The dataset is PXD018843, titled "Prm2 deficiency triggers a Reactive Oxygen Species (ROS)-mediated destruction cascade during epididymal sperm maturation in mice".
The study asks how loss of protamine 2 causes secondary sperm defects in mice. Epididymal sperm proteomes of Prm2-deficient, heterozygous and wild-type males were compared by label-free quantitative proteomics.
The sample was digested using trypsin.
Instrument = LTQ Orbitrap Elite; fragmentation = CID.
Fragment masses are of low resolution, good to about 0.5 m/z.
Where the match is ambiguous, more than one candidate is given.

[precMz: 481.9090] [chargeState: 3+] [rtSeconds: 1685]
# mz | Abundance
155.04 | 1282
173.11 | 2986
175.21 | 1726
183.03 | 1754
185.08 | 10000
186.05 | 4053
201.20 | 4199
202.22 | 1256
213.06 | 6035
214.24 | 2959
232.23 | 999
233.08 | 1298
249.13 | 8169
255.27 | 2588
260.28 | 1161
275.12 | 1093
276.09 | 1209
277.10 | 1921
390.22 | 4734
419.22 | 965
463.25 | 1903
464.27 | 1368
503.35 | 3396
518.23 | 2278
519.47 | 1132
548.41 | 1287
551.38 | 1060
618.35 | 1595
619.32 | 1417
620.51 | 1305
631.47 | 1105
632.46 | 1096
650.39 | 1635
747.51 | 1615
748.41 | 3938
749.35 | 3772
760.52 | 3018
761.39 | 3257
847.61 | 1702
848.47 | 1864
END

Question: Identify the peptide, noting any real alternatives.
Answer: YLHHQDFLNTR [99%]

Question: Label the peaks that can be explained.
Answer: [(175.21, "y(1)"), (249.13, "a(2)"), (276.09, "y(2)"), (277.10, "b(2)"), (390.22, "y(3)"), (503.35, "y(4)"), (551.38, "b(4)"), (650.39, "y(5)")]

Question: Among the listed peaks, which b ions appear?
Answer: b2 and b4.